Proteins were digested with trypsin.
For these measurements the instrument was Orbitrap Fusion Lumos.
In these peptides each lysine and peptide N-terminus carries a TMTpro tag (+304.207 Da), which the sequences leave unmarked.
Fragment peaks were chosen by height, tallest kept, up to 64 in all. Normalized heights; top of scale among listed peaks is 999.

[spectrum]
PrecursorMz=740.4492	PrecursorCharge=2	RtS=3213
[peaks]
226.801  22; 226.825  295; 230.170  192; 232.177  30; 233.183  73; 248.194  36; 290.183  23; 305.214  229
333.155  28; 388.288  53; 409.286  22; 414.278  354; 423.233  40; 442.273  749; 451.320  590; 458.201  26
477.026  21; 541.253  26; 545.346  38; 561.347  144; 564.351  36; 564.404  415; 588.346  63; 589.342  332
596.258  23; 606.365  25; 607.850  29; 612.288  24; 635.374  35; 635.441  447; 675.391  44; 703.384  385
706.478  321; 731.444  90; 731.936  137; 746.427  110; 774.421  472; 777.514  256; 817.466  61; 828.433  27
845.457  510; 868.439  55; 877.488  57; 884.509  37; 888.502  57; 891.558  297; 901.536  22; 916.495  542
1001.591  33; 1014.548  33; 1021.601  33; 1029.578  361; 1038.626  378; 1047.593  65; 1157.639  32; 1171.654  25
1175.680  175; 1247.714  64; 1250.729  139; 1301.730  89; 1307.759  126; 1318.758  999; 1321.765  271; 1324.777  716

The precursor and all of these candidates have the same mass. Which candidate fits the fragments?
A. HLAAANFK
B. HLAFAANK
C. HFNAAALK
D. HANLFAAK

C, i.e. HFNAAALK. b and y ions that find a matching peak: 4 for A, 4 for B, 15 for C and 4 for D.

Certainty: firm
Annotation: tag ion at 305.214 | internal-FNA at 333.155 | a1 at 414.278 | b5^2 at 423.233 | b1 at 442.273 | y1 at 451.320 | a2 at 561.347 | y2 at 564.404 | b2 at 589.342 | y3 at 635.441 | a3 at 675.391 | b3 at 703.384 | y4 at 706.478 | precursor-H2O^2 at 731.444 | precursor-NH3^2 at 731.936 | a4 at 746.427 | b4 at 774.421 | y5 at 777.514 | a5 at 817.466 | b5-NH3 at 828.433 | b5 at 845.457 | a6 at 888.502 | y6 at 891.558 | b6 at 916.495 | a7 at 1001.591 | y7-NH3 at 1021.601 | b7 at 1029.578 | y7 at 1038.626